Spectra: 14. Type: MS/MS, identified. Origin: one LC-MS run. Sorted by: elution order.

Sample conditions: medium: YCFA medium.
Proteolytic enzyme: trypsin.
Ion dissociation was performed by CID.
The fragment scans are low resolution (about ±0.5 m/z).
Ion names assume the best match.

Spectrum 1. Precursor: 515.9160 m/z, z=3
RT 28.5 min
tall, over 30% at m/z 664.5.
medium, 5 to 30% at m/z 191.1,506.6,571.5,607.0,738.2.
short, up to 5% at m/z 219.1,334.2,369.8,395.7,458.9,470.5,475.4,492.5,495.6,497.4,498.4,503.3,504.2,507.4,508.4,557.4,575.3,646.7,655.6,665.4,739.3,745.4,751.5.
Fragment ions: 369.8 is y6++, 571.5 is y10++, 607.0 is y11++ +A, 664.5 is y12++ +D, 492.5 is y13+++ +F, 219.1 is b2 +AF, 334.2 is b3 +D, 738.2 is y6 or y13++
Potential peptides:
1. AFDANSTTPIM(ox)HPK - 0.90

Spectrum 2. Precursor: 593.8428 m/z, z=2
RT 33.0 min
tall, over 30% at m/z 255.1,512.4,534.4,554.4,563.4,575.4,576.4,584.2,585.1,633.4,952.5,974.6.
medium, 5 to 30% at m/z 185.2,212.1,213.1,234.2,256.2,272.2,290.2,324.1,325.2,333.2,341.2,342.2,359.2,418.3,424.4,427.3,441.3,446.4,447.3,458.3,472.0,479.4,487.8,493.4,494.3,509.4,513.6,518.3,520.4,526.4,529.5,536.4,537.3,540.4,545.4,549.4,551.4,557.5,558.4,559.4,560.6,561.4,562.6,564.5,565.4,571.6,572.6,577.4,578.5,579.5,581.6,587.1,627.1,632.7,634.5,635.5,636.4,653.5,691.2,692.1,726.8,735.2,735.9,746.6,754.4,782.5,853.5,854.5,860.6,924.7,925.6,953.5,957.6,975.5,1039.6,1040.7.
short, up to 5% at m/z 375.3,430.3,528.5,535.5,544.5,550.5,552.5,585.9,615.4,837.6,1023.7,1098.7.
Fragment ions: 333.2 is y3 +SVK, 447.3 is y4 +N, 534.4 is y5 +S, 633.4 is y6 +V, 746.6 is y7 +I, 860.6 is y8 +N, 974.6 is y9 +N, 487.8 is y9++, 213.1 is b2 +VI, 441.3 is b4 +NN, 554.4 is b5 +I, 653.5 is b6 +V, 430.3 is y4-NH3, 615.4 is y6-H2O, 957.6 is y9-NH3, 424.4 is b4-NH3, 536.4 is b5-H2O, 537.3 is b5-NH3, 635.5 is b6-H2O, 636.4 is b6-NH3, 837.6 is b8-NH3, 924.7 is b9-NH3, 1023.7 is b10-NH3, 185.2 is a2, 526.4 is a5, 585.1 is precursor-H2O++, 535.5 is y5 13C, 634.5 is y6 13C, 925.6 is b9-NH3 13C, 975.5 is y9 13C
Potential peptides:
1. VINNIVSNSVK - 0.99

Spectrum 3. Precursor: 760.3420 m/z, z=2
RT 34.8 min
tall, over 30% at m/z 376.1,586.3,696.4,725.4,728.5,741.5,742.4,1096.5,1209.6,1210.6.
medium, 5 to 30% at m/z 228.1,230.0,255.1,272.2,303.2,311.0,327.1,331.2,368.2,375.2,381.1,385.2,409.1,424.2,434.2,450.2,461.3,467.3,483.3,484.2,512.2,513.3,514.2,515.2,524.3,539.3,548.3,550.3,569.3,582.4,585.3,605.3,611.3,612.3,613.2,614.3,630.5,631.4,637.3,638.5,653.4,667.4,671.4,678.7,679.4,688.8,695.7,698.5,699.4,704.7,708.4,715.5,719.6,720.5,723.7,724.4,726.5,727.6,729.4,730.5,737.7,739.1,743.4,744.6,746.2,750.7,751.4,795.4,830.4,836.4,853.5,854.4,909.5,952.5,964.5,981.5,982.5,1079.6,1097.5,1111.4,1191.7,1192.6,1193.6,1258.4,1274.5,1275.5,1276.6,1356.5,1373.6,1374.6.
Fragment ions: 524.3 is y4, 611.3 is y5 +S, 725.4 is y6 +N, 853.5 is y7 +Q, 981.5 is y8 +Q, 1096.5 is y9 +D, 1209.6 is y10 +I, 605.3 is y10++, 311.0 is b2 +YM(ox), 424.2 is b3 +I, 539.3 is b4 +D, 667.4 is b5 +Q, 795.4 is b6 +Q, 909.5 is b7 +N, 1111.4 is b9 +SD, 1274.5 is b10 +Y, 1373.6 is b11 +V, 228.1 is y2-H2O, 708.4 is y6-NH3, 836.4 is y7-NH3, 964.5 is y8-NH3, 1079.6 is y9-NH3, 1191.7 is y10-H2O, 1192.6 is y10-NH3, 1356.5 is b11-NH3, 751.4 is precursor-H2O++, 612.3 is y5 13C, 726.5 is y6 13C, 854.4 is y7 13C, 982.5 is y8 13C, 1097.5 is y9 13C, 1210.6 is y10 13C, 1374.6 is b11 13C
Potential peptides:
1. YM(ox)IDQQNSDYVK - 0.99

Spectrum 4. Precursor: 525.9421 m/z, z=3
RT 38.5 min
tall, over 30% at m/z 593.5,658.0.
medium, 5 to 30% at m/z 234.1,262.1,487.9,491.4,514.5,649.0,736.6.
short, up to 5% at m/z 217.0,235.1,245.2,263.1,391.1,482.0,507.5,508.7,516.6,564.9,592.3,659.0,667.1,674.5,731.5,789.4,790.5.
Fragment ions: 564.9 is y11++, 593.5 is y12++ +G, 391.1 is b3 +NFE, 514.5 is b10-H2O++, 234.1 is a2, 262.1 is y2 or b2, 649.0 is b13-H2O++ or y13-H2O++, 658.0 is y13++ or b13++
Potential peptides:
1. NFEGGRPSSIIVGDK - 0.90

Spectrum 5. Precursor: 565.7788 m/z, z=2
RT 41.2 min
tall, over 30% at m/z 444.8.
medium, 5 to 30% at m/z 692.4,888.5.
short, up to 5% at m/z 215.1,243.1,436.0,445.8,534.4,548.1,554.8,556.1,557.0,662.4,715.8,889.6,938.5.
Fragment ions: 534.4 is y4, 888.5 is y7 +PEQ, 444.8 is y7++, 938.5 is b8-H2O, 215.1 is a2, 889.6 is y7 13C
Potential peptides:
1. EIPEQDMIR - 0.90

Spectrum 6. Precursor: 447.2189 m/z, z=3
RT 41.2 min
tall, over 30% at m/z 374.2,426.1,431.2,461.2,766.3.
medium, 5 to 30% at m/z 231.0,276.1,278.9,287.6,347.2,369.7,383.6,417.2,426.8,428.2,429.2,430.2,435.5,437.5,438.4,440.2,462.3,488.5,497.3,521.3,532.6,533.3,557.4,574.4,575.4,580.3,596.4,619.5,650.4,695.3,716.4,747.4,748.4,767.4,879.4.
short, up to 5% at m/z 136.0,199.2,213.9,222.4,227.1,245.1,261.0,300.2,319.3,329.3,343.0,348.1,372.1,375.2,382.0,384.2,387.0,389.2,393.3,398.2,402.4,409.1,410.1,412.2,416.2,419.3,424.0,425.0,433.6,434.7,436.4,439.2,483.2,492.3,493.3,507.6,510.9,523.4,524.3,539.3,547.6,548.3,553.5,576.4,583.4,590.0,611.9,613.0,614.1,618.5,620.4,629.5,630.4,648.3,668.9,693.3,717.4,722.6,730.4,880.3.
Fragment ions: 276.1 is y2 +TR, 347.2 is y3 +A, 461.2 is y4 +N, 231.0 is y4++, 287.6 is y5++ +L, 580.3 is b4, 695.3 is b5 +D, 766.3 is b6 +A, 383.6 is b6++, 879.4 is b7 +L, 440.2 is b7++, 497.3 is b8++ +N, 532.6 is b9++ +A, 431.2 is b7-H2O++, 574.4 is y5 or b10-H2O++, 462.3 is y4 13C, 767.4 is b6 13C, 880.3 is b7 13C
Potential peptides:
1. YRMEDALNATR - 0.99

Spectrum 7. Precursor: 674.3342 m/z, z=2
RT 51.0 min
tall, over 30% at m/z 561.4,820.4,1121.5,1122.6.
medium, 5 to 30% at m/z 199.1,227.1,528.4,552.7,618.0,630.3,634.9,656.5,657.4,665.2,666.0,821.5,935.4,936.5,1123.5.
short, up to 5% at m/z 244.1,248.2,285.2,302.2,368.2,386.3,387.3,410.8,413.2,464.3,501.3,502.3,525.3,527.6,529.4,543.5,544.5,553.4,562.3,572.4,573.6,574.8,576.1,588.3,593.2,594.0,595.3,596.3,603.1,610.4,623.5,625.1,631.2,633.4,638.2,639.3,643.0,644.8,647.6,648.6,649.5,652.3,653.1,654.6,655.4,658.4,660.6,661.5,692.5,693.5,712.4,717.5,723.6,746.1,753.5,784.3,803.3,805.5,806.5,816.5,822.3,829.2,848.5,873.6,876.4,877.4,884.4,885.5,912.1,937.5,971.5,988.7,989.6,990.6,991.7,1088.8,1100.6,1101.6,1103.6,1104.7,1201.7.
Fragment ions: 464.3 is y4, 595.3 is y5 +M, 820.4 is y7 +PQ, 410.8 is y7++, 935.4 is y8 +D, 1121.5 is y9 +W, 561.4 is y9++, 618.0 is y10++ +I, 227.1 is b2 +II, 413.2 is b3 +W, 528.4 is b4 +D, 884.4 is b7 +PQM, 1201.7 is b10 +SET, 1103.6 is y9-H2O, 665.2 is precursor-H2O++, 529.4 is b4 13C, 821.5 is y7 13C, 885.5 is b7 13C, 936.5 is y8 13C, 1122.6 is y9 13C
Potential peptides:
1. IIWDPQMSETK - 0.99

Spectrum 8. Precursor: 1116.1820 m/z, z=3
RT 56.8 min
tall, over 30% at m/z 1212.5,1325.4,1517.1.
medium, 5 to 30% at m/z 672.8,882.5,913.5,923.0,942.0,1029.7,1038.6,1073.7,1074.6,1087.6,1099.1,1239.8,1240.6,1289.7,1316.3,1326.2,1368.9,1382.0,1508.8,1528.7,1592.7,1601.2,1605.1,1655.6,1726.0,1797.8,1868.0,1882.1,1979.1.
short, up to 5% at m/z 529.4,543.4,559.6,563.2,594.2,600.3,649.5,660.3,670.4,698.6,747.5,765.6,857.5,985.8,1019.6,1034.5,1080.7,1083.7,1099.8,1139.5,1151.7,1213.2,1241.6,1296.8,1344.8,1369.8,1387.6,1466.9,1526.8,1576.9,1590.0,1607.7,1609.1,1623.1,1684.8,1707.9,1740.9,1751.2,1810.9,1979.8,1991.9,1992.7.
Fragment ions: 543.4 is y5, 1239.8 is y11, 1810.9 is y16, 1882.1 is y17 +A, 1034.5 is y19++ +SV, 1099.1 is y20++ +E, 1212.5 is y22++ +PE, 1325.4 is y24++ +PE, 1382.0 is y25++ +I, 698.6 is b6, 1607.7 is b15, 1979.1 is b18 +QNE, 1289.7 is b23++, 1517.1 is b27++, 1601.2 is b29++ +PA, 1316.3 is y24-H2O++, 670.4 is a6, 1508.8 is a14
Potential peptides:
1. IQVEDIPEPEESVAAQNEEPEDEPEEVPAK - 0.90

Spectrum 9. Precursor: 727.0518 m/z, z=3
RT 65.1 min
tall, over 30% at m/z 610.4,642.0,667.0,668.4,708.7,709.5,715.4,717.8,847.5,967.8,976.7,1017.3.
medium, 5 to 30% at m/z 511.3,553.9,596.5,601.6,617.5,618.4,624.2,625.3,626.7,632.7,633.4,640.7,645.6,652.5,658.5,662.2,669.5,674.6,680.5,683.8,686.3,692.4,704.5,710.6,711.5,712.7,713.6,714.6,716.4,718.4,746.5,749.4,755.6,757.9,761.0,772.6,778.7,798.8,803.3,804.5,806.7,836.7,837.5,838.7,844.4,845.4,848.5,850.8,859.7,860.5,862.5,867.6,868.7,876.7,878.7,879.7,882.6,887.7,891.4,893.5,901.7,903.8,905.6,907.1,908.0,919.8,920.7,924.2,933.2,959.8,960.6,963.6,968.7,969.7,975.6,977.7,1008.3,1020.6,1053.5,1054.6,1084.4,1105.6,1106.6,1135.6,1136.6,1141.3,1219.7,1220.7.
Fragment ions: 617.5 is y5, 746.5 is y6 +E, 847.5 is y7 +T, 960.6 is y8 +L, 876.7 is y16++, 933.2 is y17++ +I, 976.7 is y18++ +S, 1106.6 is b11, 553.9 is b11++, 1219.7 is b12 +I, 610.4 is b12++, 667.0 is b13++ +L, 717.8 is b14++ +T, 903.8 is b17++ +ENE, 967.8 is b18++ +Q, 1017.3 is b19++ +V, 708.7 is b14-H2O++, 848.5 is y7 13C, 1220.7 is b12 13C
Potential peptides:
1. NISINLGHADAILTENEQVK - 0.99

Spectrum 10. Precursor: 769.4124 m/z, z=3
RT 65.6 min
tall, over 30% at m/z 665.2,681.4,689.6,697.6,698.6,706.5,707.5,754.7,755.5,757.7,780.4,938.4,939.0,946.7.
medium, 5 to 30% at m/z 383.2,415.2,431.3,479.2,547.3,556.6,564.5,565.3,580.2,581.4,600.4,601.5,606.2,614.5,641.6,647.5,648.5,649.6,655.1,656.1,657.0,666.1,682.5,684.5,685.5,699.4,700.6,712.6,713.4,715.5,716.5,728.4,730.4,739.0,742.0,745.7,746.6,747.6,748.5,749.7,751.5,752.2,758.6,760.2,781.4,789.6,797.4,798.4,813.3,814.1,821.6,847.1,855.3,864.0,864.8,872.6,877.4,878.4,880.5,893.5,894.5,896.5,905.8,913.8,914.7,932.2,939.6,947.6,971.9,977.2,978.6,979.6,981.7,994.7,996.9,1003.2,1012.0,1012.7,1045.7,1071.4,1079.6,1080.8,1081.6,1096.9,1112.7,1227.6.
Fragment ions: 479.2 is y4, 580.2 is y5 +T, 681.4 is y6 +T, 780.4 is y7 +V, 893.5 is y8 +I, 994.7 is y9 +T, 946.7 is y17++, 1012.0 is y18++ +M, 415.2 is b4, 797.4 is b7 +PER, 1112.7 is b10 +PAF, 657.0 is b12++ +VT, 864.0 is b16++, 914.7 is b17++ +T, 1080.8 is b20++ +NM(ox)A, 877.4 is b8-NH3, 581.4 is y5 13C, 682.5 is y6 13C, 781.4 is y7 13C, 798.4 is b7 13C, 878.4 is b8-NH3 13C
Potential peptides:
1. LGLMPERPAFVTTIVTTNM(ox)AK - 0.85
2. LGLM(ox)PERPAFVTTIVTTNMAK - 0.15

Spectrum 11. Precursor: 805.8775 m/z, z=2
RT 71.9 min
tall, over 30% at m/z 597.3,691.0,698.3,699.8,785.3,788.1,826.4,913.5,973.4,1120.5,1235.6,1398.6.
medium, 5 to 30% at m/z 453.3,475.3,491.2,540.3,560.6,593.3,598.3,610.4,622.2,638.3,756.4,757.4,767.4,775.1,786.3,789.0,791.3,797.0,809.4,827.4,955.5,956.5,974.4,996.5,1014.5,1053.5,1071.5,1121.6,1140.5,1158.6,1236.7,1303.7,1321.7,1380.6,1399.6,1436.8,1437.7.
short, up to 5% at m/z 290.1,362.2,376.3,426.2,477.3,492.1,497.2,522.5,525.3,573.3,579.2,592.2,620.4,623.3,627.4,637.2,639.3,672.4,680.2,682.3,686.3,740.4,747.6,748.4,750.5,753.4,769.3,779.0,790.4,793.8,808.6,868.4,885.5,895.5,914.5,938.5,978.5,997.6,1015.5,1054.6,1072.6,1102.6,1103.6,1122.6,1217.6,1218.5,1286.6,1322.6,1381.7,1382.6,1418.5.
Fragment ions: 290.1 is y2 +DR, 453.3 is y3 +Y, 540.3 is y4 +S, 597.3 is y5 +G, 698.3 is y6 +T, 826.4 is y7 +Q, 973.4 is y8 +F, 1120.5 is y9 +F, 1235.6 is y10 +D, 1398.6 is y11 +Y, 699.8 is y11++, 756.4 is y12++ +L, 376.3 is b3 +VLY, 491.2 is b4 +D, 638.3 is b5 +F, 785.3 is b6 +F, 913.5 is b7 +Q, 1014.5 is b8 +T, 1071.5 is b9 +G, 1158.6 is b10 +S, 1321.7 is b11 +Y, 1436.8 is b12 +D, 579.2 is y5-H2O, 680.2 is y6-H2O, 809.4 is y7-NH3, 1102.6 is y9-H2O, 1217.6 is y10-H2O, 1218.5 is y10-NH3, 1380.6 is y11-H2O, 691.0 is y11-H2O++, 620.4 is b5-H2O, 767.4 is b6-H2O, 895.5 is b7-H2O, 996.5 is b8-H2O, 1053.5 is b9-H2O, 1140.5 is b10-H2O, 1303.7 is b11-H2O, 1418.5 is b12-H2O, 610.4 is a5, 797.0 is precursor-H2O++, 492.1 is b4 13C, 598.3 is y5 13C, 639.3 is b5 13C, 786.3 is b6 13C, 827.4 is y7 13C, 914.5 is b7 13C, 974.4 is y8 13C, 1015.5 is b8 13C, 1072.6 is b9 13C, 1121.6 is y9 13C, 1236.7 is y10 13C, 1322.6 is b11 13C, 1399.6 is y11 13C, 1437.7 is b12 13C
Potential peptides:
1. VLYDFFQTGSYDR - 0.99

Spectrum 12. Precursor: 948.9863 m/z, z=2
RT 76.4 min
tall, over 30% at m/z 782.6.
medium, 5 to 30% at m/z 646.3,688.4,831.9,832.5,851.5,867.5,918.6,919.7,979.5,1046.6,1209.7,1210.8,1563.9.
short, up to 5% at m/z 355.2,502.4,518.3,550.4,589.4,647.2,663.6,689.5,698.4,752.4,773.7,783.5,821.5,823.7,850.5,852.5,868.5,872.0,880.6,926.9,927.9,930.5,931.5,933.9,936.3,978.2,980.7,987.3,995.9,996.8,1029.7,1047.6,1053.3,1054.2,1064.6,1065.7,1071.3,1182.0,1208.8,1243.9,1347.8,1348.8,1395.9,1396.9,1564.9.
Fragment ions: 550.4 is y4, 821.5 is y7 +SAI, 918.6 is y8 +P, 1046.6 is y9 +Q, 1209.7 is y10 +Y, 1395.9 is y11 +W, 1563.9 is y13 +PA, 782.6 is y13++, 831.9 is y14++ +V, 867.5 is y15++ +A, 688.4 is b6, 851.5 is b7 +Y, 979.5 is b8 +Q, 1347.8 is b12, 646.3 is y5-NH3, 773.7 is y13-H2O++, 647.2 is y5-NH3 13C, 689.5 is b6 13C, 852.5 is b7 13C, 919.7 is y8 13C, 1047.6 is y9 13C, 1210.8 is y10 13C, 1348.8 is b12 13C, 1396.9 is y11 13C, 1564.9 is y13 13C
Potential peptides:
1. YAVPAWYQPSAIFIDR - 0.99

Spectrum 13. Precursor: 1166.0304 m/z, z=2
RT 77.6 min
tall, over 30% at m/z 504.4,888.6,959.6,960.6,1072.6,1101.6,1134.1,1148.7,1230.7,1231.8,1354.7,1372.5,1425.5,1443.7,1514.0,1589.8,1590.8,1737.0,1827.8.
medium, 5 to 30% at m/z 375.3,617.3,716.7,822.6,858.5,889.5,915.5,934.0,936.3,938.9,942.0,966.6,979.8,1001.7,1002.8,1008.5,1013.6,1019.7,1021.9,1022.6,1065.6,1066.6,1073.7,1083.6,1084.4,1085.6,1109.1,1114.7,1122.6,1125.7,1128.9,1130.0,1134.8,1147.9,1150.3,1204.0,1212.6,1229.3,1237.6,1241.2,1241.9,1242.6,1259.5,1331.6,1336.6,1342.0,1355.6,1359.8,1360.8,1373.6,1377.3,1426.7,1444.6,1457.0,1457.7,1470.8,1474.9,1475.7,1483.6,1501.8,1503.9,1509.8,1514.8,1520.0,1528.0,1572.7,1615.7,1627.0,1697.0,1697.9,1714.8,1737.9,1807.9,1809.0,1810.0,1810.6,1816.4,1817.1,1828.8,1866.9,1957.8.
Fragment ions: 375.3 is y3 +IDK, 504.4 is y4 +E, 888.6 is y8, 959.6 is y9 +A, 1072.6 is y10 +L, 1230.7 is y12 +GT, 1359.8 is y13 +E, 1474.9 is y14 +D, 1589.8 is y15 +D, 1737.0 is y16 +F, 1807.9 is y17 +A, 1101.6 is b10, 1259.5 is b12 +GT, 1372.5 is b13 +L, 1443.7 is b14 +A, 1615.7 is b16 +GD, 1714.8 is b17 +V, 1827.8 is b18 +I, 1354.7 is b13-H2O, 889.5 is y8 13C, 960.6 is y9 13C, 1073.7 is y10 13C, 1231.8 is y12 13C, 1355.6 is b13-H2O 13C, 1373.6 is b13 13C, 1444.6 is b14 13C, 1475.7 is y14 13C, 1590.8 is y15 13C, 1737.9 is y16 13C, 1809.0 is y17 13C, 1828.8 is b18 13C
Potential peptides:
1. DASSYAFDDEGTLAGDVIEIDK - 0.99

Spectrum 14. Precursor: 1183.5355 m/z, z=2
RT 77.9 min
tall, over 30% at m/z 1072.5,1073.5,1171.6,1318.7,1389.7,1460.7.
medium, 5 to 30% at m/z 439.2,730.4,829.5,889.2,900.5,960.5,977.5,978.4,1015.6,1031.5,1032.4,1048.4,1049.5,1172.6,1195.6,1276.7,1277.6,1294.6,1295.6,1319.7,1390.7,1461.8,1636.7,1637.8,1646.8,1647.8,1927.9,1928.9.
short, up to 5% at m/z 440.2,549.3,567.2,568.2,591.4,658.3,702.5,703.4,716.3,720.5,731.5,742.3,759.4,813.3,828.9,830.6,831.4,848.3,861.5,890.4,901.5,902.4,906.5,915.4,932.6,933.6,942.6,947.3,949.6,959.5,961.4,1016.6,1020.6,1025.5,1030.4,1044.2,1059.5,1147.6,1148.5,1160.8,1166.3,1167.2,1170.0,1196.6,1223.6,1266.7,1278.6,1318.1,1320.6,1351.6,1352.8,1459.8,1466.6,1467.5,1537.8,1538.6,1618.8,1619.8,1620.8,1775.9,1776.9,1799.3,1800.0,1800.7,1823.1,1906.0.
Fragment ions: 439.2 is y3 +YEK, 567.2 is y4 +Q, 730.4 is y5 +Y, 829.5 is y6 +V, 900.5 is y7 +A, 1015.6 is y8 +D, 1072.5 is y9 +G, 1171.6 is y10 +V, 1318.7 is y11 +F, 1389.7 is y12 +A, 1460.7 is y13 +A, 1646.8 is y14 +W, 1775.9 is y15 +E, 591.4 is b5, 720.5 is b6 +E, 906.5 is b7 +W, 977.5 is b8 +A, 1048.4 is b9 +A, 1195.6 is b10 +F, 1294.6 is b11 +V, 1351.6 is b12 +G, 1466.6 is b13 +D, 1537.8 is b14 +A, 1636.7 is b15 +V, 1800.0 is b16 +Y, 1927.9 is b17 +Q, 549.3 is y4-H2O, 703.4 is b6-NH3, 959.5 is b8-H2O, 960.5 is b8-NH3, 1030.4 is b9-H2O, 1031.5 is b9-NH3, 1276.7 is b11-H2O, 1277.6 is b11-NH3, 1618.8 is b15-H2O, 1619.8 is b15-NH3, 1020.6 is a9, 568.2 is y4 13C, 731.5 is y5 13C, 830.6 is y6 13C, 901.5 is y7 13C, 961.4 is b8-NH3 13C, 978.4 is b8 13C, 1016.6 is y8 13C, 1032.4 is b9-NH3 13C, 1049.5 is b9 13C, 1073.5 is y9 13C, 1172.6 is y10 13C, 1196.6 is b10 13C, 1278.6 is b11-NH3 13C, 1295.6 is b11 13C, 1319.7 is y11 13C, 1352.8 is b12 13C, 1390.7 is y12 13C, 1461.8 is y13 13C, 1467.5 is b13 13C, 1538.6 is b14 13C, 1620.8 is b15-NH3 13C, 1637.8 is b15 13C, 1647.8 is y14 13C, 1776.9 is y15 13C, 1928.9 is b17 13C
Potential peptides:
1. FAENEEWAAFVGDAVYQYEK - 0.99